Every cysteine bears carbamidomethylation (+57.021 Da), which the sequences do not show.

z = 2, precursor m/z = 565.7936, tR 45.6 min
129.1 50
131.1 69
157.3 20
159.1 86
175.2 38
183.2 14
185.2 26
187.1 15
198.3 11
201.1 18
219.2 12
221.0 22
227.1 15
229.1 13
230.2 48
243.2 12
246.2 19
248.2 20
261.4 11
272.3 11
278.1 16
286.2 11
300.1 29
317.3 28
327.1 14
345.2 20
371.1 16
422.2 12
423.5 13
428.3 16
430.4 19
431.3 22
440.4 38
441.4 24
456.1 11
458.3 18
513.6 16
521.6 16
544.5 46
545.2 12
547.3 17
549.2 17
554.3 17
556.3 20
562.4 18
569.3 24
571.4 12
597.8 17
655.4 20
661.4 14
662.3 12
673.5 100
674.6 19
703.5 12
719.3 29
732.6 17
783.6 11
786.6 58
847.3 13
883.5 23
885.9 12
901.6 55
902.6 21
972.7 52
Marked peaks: a2 131.1 | y1-H2O 157.3 | b2 159.1 | y1 175.2 | b3 230.2 | y2 246.2 | y3 317.3 | b4-H2O 327.1 | b4 345.2 | y4 431.3 | b5 458.3 | y5 544.5 | b6-H2O 569.3 | y6-H2O 655.4 | y6 673.5 | y6 iso1 674.6 | y7 786.6 | y8-H2O 883.5 | y8 901.6 | y8 iso1 902.6 | y9 972.7
Sequence: SAADLELNAAR (confident)
Modified residues: none
Elemental formula: C46H79N15O18
Theoretical neutral mass: 1129.5728 Da
Precursor mass error: -0.1 ppm
Matched intensity: 52%
Backbone bonds with an ion: 9 of 10
Organism: Deinococcus radiodurans
Stretches of unproven order: S1-A2

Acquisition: Cleavage enzyme: trypsin. The fragments were produced by HCD. Fragment m/z values are accurate only to about 0.5.